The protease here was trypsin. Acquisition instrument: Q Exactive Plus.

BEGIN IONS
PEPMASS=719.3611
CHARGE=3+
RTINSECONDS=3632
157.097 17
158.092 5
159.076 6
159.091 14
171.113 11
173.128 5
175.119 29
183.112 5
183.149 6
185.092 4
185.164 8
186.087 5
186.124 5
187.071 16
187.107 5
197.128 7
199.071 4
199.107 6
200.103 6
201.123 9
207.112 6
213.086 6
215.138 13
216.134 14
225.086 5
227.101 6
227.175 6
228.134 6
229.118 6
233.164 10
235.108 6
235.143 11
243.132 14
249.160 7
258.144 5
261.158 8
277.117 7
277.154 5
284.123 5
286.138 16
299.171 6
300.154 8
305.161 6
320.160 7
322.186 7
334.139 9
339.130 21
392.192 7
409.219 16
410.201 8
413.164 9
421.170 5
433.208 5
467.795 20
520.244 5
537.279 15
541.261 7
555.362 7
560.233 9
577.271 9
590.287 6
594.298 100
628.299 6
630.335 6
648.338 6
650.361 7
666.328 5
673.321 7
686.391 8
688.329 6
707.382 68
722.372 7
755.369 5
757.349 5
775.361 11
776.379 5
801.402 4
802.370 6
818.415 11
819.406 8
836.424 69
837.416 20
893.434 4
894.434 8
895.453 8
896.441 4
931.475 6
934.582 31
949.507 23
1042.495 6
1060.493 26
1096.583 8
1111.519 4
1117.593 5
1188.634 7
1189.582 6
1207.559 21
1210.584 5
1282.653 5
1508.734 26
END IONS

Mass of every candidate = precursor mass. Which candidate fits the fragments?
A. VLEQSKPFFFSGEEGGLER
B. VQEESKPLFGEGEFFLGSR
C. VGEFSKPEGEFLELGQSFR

Select C (VGEFSKPEGEFLELGQSFR).

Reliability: very high
Assigned peaks: y(1) at 175.119, y(2) at 322.186, y(3) at 409.219, y(4) at 537.279, y(5) at 594.298, y(6) at 707.382, y(7) at 836.424, y(8) at 949.507, y(9) at 1096.583, y(13) at 1508.734, b(2) at 157.097, b(3) at 286.138, b(4) at 433.208, b(5) at 520.244, b(6) at 648.338, b(10) at 1060.493, b(11) at 1207.559, y(1)-NH3 at 158.092, y(2)-NH3 at 305.161, y(3)-NH3 at 392.192, y(5)-NH3 at 577.271, y(7)-H2O at 818.415, y(7)-NH3 2+ at 410.201, b(15)-H2O 2+ at 801.402, a(3) at 258.144, int(GE-CO) at 159.076, int(LG) at 171.113, int(GQ) at 186.087, int(GE) at 187.071, int(PE-CO) at 199.107, int(FS-CO) at 207.112, int(LE-CO) at 215.138, int(SK) at 216.134, int(PE) at 227.101, int(FL-CO) at 233.164, int(FS) at 235.108, int(LE) at 243.132, int(FL) at 261.158, int(EF) at 277.117, int(PEG) at 284.123, int(LGQ) at 299.171, int(ELG) at 300.154, int(GEF) at 334.139, int(PEGE) at 413.164, int(GEFS) at 421.170, int(PEGEF) at 560.233, int(PEGEFL) at 673.321